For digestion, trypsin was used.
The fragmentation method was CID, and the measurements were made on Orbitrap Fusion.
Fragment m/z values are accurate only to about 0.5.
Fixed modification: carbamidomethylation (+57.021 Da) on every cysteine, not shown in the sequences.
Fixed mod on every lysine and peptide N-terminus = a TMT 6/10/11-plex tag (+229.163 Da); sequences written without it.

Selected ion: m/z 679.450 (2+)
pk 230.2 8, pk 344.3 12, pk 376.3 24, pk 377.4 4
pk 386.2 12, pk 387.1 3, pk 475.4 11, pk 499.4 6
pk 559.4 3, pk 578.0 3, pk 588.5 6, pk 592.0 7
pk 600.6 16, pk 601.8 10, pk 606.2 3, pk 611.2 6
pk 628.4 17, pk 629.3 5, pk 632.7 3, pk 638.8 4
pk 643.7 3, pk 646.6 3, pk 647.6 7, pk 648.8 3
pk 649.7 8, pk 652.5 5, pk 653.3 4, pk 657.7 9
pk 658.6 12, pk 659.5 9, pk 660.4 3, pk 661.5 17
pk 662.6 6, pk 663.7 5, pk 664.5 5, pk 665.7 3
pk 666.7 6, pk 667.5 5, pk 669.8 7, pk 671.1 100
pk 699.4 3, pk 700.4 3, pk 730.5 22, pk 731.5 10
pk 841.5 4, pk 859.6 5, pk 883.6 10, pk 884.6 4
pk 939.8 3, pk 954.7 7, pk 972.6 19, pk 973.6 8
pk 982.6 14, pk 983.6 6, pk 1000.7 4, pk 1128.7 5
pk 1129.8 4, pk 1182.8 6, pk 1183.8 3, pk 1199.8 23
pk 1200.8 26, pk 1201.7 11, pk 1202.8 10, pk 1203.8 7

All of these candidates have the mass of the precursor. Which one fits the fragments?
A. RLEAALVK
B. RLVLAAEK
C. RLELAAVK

Which one? A, RLEAALVK.

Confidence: very high
Ions assigned: y1 (376.3), y5 (730.5), y7 (972.6), b3 (628.4), b7 (982.6), b1 (386.2), y2 (475.4), y5 iso1 (731.5), b6 (883.6), y4 (659.5), y7 iso1 (973.6), b7 iso1 (983.6), y3 (588.5), b2 (499.4), b3 iso1 (629.3), y6 (859.6), y6-H2O (841.5), b6 iso1 (884.6), y1 iso1 (377.4), b1 iso1 (387.1), b4 (699.4), y4 iso1 (660.4)